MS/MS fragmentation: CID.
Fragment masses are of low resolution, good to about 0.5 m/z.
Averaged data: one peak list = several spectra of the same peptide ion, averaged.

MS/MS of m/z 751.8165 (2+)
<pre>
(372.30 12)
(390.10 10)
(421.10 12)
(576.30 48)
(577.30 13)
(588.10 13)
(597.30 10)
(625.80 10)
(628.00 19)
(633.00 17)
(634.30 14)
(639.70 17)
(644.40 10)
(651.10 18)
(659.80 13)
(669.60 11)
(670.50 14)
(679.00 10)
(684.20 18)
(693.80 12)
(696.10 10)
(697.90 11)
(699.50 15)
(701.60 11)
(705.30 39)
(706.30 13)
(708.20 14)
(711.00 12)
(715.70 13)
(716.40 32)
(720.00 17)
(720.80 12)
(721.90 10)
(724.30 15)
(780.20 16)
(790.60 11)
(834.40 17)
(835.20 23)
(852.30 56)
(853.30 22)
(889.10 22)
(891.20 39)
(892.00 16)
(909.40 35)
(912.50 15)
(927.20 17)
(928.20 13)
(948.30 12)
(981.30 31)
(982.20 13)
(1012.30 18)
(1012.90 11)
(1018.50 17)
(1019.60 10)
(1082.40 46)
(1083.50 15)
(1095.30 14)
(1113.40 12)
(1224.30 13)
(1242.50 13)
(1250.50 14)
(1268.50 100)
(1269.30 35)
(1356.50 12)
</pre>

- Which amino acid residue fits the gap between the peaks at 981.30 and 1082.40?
  The step is 101.10; threonine (T) has residue mass 101.05 and matches it.

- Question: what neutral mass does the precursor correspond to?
  Taking the proton mass 1.00728 off the m/z and then multiplying by 2 gives 1501.618 Da.

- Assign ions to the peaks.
  390.10 is y3, 576.30 is y4, 705.30 is y5, 852.30 is y6, 981.30 is y7, 1082.40 is y8, 1268.50 is y9, 708.20 is y10 2+, 421.10 is b3, 651.10 is b5, 927.20 is b7, 1113.40 is b8, 1242.50 is b9, 1356.50 is b10, 1250.50 is y9-H2O, 780.20 is b6-H2O, 909.40 is b7-H2O, 1095.30 is b8-H2O, 1224.30 is b9-H2O, 577.30 is y4 isotope, 706.30 is y5 isotope, 853.30 is y6 isotope, 982.20 is y7 isotope, 1083.50 is y8 isotope, 1269.30 is y9 isotope

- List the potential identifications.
  SM[Oxidation]WTEFEWENK
Match probability: 0.99

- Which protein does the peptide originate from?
  Coatomer subunit beta (sec26, Q9UUF7), residues 841 to 851.

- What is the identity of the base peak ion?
  m/z 1268.50: y9, the last 9 residues (WTEFEWENK), charge 1+.

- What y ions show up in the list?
  y3, y4, y5, y6, y7, y8, y9 and y10.